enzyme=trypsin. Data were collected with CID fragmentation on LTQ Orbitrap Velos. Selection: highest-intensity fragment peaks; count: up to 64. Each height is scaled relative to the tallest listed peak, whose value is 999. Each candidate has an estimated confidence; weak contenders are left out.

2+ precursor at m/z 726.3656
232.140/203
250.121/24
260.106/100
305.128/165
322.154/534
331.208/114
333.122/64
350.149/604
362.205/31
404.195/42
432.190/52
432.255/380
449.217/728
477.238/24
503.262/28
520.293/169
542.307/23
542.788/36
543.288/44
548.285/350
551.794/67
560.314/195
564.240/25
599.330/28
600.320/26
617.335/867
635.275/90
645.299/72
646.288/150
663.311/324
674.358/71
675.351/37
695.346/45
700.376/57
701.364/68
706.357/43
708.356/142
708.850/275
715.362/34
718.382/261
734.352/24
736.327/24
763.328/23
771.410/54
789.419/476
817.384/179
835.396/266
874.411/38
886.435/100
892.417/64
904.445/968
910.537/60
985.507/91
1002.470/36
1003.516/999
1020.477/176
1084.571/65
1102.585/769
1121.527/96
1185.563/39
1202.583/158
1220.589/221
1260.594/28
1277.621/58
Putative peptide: WYVVDATGQTVGR
Probability correct: 99%
Modified residues: none; Molecular formula: C65H98N18O20; Error: -2.6 ppm; Neutral mass: 1450.717 Da; Order taken from the database: W1-Y2
Fragment annotation:
232.140/203 y2
250.121/24 ?
260.106/100 ?
305.128/165 ?
322.154/534 a2
331.208/114 y3
333.122/64 ?
350.149/604 b2
362.205/31 YVV internal
404.195/42 ?
432.190/52 ?
432.255/380 y4
449.217/728 b3
477.238/24 ?
503.262/28 ?
520.293/169 a4
542.307/23 y5-H2O
542.788/36 y11-H2O²⁺
543.288/44 y5-NH3
548.285/350 b4
551.794/67 y11²⁺
560.314/195 y5
564.240/25 ?
599.330/28 y6-H2O
600.320/26 ?
617.335/867 y6
635.275/90 ?
645.299/72 b5-H2O
646.288/150 ?
663.311/324 b5
674.358/71 ?
675.351/37 ?
695.346/45 ?
700.376/57 y7-H2O
701.364/68 ?
706.357/43 a6
708.356/142 ?
708.850/275 ?
715.362/34 ?
718.382/261 y7
734.352/24 b6
736.327/24 ?
763.328/23 ?
771.410/54 y8-H2O
789.419/476 y8
817.384/179 b7-H2O
835.396/266 b7
874.411/38 b8-H2O
886.435/100 y9-H2O
892.417/64 b8
904.445/968 y9
910.537/60 ?
985.507/91 y10-H2O
1002.470/36 b9-H2O
1003.516/999 y10
1020.477/176 b9
1084.571/65 y11-H2O
1102.585/769 y11
1121.527/96 b10
1185.563/39 ?
1202.583/158 b11-H2O
1220.589/221 b11
1260.594/28 b12-NH3
1277.621/58 b12